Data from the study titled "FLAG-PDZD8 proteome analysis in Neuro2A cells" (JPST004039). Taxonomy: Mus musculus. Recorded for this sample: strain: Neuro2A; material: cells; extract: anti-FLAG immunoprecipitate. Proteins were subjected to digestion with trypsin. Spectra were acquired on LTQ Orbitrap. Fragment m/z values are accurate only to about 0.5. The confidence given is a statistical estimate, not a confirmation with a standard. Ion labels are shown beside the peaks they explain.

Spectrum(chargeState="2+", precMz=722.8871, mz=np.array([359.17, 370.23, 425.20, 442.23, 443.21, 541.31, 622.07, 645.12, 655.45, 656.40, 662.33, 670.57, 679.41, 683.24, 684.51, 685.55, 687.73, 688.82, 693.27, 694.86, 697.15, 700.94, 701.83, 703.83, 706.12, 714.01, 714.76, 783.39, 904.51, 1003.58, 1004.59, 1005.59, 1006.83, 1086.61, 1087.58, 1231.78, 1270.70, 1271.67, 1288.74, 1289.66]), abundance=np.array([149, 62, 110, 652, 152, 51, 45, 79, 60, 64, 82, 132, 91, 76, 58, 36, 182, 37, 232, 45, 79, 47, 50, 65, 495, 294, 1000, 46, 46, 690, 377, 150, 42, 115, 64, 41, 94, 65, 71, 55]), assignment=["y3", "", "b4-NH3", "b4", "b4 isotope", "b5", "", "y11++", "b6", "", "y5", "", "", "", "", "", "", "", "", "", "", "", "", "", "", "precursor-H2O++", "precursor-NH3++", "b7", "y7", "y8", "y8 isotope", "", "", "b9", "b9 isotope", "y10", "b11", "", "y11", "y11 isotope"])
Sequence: RGLDVNKC[+71.0371]EIAR
Estimated probability: 75%
Lower-ranked matches: none